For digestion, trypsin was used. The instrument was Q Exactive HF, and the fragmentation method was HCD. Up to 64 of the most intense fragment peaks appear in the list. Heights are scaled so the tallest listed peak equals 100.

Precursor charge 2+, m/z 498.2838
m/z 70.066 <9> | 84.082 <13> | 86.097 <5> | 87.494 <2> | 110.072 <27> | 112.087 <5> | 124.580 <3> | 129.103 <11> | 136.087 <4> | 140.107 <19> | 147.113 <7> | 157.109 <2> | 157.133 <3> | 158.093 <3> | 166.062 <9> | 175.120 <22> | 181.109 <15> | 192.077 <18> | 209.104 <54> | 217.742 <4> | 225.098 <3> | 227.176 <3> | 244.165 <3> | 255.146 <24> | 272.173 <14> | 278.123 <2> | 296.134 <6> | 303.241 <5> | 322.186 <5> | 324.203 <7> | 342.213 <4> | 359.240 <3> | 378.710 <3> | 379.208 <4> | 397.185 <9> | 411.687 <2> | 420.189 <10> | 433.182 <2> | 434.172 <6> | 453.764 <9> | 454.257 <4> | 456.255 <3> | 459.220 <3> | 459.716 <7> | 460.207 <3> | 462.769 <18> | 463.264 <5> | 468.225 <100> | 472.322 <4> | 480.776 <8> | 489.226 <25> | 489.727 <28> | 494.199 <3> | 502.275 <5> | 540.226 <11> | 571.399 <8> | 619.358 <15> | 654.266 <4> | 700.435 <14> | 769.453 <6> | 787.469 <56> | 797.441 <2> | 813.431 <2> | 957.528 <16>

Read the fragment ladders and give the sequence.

Precursor at m/z 498.2838 and 2+, hence neutral mass 994.553 Da.

From the C-terminus, the y series, with water plus one proton (19.018) as its origin:
y1 175.120: +156.102 = R
y ion 359.240: +184.120 = a gap that fits A + L/I (order open)
y ion 472.322: +113.082 = L/I
y ion 571.399: +99.077 = V
y ion 700.435: +129.036 = E
y ion 787.469: +87.034 = S
End of the y ladder to MH+: 208.09 = a gap that fits A + H (order open)

Reading the b ions from the N-terminus, with a proton (1.007) as the start:
b2 209.104: +208.097 = a gap that fits A + H (order open)
b3 296.134: +87.030 = S

Putting the steps together: [208.097]SEVL[184.120]R. This is not a full sequence. L stands for leucine or isoleucine, which have the same mass.

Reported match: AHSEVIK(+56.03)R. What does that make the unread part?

208.097: AH, 208.096 by calculation
184.120: K(+56.03), 184.121 by calculation
Its calculated mass is 994.556 Da, and the precursor gives 994.553.

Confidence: fairly confident, 90%
Ion assignments: 86.097 Imm-L/I, 110.072 Imm-H, 112.087 Imm-R-NH3, 157.109 y1-H2O, 158.093 y1-NH3, 175.120 y1, 181.109 a2, 209.104 b2, 278.123 b3-H2O, 296.134 b3, 342.213 y2-NH3, 359.240 y2, 453.764 y7-H2O^2+, 454.257 y7-NH3^2+, 462.769 y7^2+, 472.322 y3, 571.399 y4, 700.435 y5, 769.453 y6-H2O, 787.469 y6